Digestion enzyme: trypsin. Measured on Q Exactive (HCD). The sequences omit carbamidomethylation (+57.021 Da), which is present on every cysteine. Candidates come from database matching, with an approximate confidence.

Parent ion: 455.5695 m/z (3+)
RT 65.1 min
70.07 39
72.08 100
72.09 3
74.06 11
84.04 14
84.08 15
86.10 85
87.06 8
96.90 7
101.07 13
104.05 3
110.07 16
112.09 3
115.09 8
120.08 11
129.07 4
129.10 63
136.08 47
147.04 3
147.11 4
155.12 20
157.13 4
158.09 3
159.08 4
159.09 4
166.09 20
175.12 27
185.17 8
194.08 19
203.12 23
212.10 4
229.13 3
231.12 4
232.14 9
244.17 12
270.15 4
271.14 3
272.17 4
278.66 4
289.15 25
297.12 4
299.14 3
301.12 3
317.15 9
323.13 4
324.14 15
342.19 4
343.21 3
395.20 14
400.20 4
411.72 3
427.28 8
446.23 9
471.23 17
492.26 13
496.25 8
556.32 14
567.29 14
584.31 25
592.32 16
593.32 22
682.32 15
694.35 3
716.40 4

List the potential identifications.
1) ERGQLVDATYGR, probability 99%

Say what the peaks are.
72.08 (immonium V); 74.06 (immonium T); 84.04 (immonium E-H2O); 86.10 (immonium L/I); 101.07 (immonium Q); 112.09 (immonium R-NH3); 136.08 (immonium Y); 158.09 (y_1-NH3); 175.12 (y_1); 232.14 (y_2); 342.19 (internal RGQ); 395.20 (y_3); 471.23 (b_4); 496.25 (y_4); 556.32 (a_5); 567.29 (y_5); 584.31 (b_5); 682.32 (y_6)

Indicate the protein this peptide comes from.
Putative regulatory protein Osc7112_2697 (Osc7112_2697, K9VGP8, Phormidium nigroviride), residues 39 to 50; it is shared, with other genes numbering 1.

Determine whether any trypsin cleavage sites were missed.
Missed cleavage count: 1; located after R2.